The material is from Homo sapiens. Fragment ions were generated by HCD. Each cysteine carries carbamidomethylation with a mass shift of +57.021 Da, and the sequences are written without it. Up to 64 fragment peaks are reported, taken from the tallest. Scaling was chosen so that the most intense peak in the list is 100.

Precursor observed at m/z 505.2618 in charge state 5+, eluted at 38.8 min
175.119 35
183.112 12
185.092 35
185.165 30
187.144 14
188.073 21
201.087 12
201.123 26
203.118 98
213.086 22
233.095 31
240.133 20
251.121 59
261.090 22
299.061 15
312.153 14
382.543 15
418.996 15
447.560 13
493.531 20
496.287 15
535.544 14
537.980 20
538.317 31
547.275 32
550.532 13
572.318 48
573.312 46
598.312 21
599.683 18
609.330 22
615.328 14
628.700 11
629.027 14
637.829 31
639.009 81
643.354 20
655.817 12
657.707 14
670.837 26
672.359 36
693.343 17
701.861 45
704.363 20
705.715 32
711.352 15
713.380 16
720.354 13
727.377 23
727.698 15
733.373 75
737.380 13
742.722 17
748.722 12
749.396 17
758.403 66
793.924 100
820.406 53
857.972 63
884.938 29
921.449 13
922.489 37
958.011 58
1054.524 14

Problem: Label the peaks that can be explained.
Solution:
573.312: y8^2+
382.543: y8^3+
637.829: y9^2+ +E
701.861: y10^2+ +Q
758.403: y11^2+ +L
793.924: y12^2+ +A
857.972: y13^2+ +K
572.318: y13^3+
922.489: y14^2+ +E
615.328: y14^3+
958.011: y15^2+ +A
639.009: y15^3+
705.715: y17^3+ +TV
748.722: y18^3+ +E
749.396: b18^3+
693.343: y10-NH3^2+
251.121: a2
183.112: int TV-H2O
201.087: int AE
201.123: int TV
233.095: int ME-CO
261.090: int ME

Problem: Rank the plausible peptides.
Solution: FMETVAEKALQEYRKKHREE
Conf.: very strong, 99%

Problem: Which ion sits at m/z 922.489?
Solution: The signal at m/z 922.489 is annotated y14^2+: the last 14 residues (EKALQEYRKKHREE), charge 2+.

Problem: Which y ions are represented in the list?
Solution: y8, y9, y10, y11, y12, y13, y14, y15, y17 and y18.

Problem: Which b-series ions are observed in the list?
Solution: b18.

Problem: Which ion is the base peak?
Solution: The signal at m/z 793.924 is annotated y12^2+: the last 12 residues (ALQEYRKKHREE), charge 2+.